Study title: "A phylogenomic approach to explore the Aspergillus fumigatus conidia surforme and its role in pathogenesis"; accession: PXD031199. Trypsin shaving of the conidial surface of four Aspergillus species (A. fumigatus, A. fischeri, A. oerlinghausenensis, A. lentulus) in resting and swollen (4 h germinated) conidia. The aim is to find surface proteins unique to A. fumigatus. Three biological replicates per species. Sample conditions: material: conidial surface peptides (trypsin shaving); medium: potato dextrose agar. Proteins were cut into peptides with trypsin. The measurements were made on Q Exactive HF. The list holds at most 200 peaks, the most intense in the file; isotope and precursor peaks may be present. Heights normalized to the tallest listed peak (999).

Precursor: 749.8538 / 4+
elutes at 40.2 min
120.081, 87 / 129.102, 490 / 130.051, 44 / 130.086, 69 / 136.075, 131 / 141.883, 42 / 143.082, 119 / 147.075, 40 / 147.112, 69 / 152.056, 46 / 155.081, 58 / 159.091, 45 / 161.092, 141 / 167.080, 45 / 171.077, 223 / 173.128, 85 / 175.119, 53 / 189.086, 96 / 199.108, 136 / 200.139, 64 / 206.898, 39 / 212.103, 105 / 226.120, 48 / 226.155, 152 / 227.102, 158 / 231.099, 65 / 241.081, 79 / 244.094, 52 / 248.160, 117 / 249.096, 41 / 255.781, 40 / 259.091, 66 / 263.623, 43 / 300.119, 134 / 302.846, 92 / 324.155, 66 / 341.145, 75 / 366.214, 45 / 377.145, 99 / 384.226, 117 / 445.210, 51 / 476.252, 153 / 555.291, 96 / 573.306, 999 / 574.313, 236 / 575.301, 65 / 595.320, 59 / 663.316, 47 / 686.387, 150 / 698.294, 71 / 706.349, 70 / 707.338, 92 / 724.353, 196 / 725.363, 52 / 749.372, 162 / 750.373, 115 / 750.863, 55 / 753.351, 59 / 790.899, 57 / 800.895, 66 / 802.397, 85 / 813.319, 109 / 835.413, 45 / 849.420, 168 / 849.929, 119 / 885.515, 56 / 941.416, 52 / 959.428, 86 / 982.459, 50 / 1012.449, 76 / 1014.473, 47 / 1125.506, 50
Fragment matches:
147.11: y_1
248.16: y_2
476.25: y_4
573.31: y_5
686.39: y_6
885.52: y_8
800.90: y_15++
849.42: y_16++
189.09: b_2
959.43: b_9
129.10: y_1-H2O
130.09: y_1-NH3
555.29: y_5-H2O
171.08: b_2-H2O
300.12: b_3-H2O
941.42: b_9-H2O
161.09: a_2
324.16: EPP internal
341.15: PNE internal
595.32: PKGTPN internal
574.31: y_5 isotope
849.93: y_16++ isotope
Candidate: STEEEPKGTPNEPPESSAEDAKLPPMTK [90%]
Mods: none; Chemical formula: C126H202N32O50S; Precursor error: -3.6 ppm; Explained intensity: 50%; Bonds covered: 10 of 27; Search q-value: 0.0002; Measured neutral mass: 2995.386 Da; Residues whose order the peaks leave open: S1-T2, E3-T9, P10-E12, P14-D20, A21-K22, P25-M26